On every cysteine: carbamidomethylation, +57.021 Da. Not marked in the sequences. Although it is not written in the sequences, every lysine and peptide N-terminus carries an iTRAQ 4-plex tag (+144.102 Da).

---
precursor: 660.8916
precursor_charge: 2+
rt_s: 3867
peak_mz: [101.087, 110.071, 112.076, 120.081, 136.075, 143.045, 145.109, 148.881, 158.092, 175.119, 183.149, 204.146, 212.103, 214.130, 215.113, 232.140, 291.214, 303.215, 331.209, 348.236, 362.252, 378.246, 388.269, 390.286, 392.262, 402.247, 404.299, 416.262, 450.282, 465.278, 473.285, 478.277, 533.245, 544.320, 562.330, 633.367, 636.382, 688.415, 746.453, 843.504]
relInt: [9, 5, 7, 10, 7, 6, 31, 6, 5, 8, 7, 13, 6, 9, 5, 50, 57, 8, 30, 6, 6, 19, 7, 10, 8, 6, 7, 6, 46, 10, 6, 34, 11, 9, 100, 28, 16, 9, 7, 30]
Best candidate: SVFPLAPSSK
Conf.: very strong
Modifications: only the fixed ones
Formula: C56[13C]6H101N13[15N]2O16
Backbone bonds with an ion: 9 of 9
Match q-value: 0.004
Fragment ions: 291.21 [y1], 378.25 [y2], 465.28 [y3], 562.33 [y4], 633.37 [y5], 746.45 [y6], 843.50 [y7], 232.14 [b1], 331.21 [b2], 478.28 [b3], 688.42 [b5], 544.32 [y4-H2O], 204.15 [a1], 303.22 [a2], 450.28 [a3], 120.08 [imm. F], 145.11 [intact tag]

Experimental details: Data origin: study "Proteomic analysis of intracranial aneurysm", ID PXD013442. Material from Homo sapiens was analysed. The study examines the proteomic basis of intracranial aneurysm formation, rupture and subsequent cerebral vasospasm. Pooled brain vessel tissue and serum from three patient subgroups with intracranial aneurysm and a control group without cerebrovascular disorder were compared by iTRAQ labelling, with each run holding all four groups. Sample details: material: brain vessel tissue; groups in itraq mix: control and three intracranial aneurysm subgroups (pooled). Enzyme used for proteolysis: trypsin. Measured on LTQ Orbitrap (HCD).